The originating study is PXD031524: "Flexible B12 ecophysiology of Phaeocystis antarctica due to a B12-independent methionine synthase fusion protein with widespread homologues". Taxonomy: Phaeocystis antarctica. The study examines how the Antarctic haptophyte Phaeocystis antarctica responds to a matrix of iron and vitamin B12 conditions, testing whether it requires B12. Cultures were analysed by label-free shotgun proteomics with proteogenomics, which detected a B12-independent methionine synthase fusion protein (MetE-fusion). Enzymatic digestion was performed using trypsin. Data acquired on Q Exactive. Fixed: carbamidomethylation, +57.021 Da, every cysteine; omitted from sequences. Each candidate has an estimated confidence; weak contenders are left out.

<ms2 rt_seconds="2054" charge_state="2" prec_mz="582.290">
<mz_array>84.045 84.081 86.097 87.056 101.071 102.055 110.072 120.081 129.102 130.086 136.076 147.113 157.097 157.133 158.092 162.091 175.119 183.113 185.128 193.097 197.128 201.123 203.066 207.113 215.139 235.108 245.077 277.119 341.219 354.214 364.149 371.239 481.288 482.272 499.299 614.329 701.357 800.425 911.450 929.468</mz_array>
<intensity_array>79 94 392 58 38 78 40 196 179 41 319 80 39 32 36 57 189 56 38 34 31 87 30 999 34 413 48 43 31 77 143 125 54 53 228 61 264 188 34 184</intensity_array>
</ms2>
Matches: {"SFEVSDQPVR": "99%"}
Mods: none
Molecular formula: C50H78N14O18
Monoisotopic mass: 1162.5619 Da
Bonds covered: 7 of 9
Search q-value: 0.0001
From protein: Beta'-coat protein (PANT1444_LOCUS18586, A0A7S0NDK6)
Protein positions: 52-61
Precursor neutral mass: 1162.565 Da
Residues the ladder does not order: S1-F2, P8-V9
Peak labels: 207.11 (a2), 235.11 (b2), 701.36 (y6), 499.30 (y4), 120.08 (immonium F), 175.12 (y1), 800.43 (y7), 929.47 (y8), 364.15 (b3), 371.24 (y3), 84.05 (immonium E-H2O), 102.06 (immonium E), 354.21 (y3-NH3), 614.33 (y5), 481.29 (y4-H2O), 482.27 (y4-NH3), 277.12 (int(FE)), 101.07 (immonium Q), 158.09 (y1-NH3), 911.45 (y8-H2O), 197.13 (int(PV)), 203.07 (int(SD))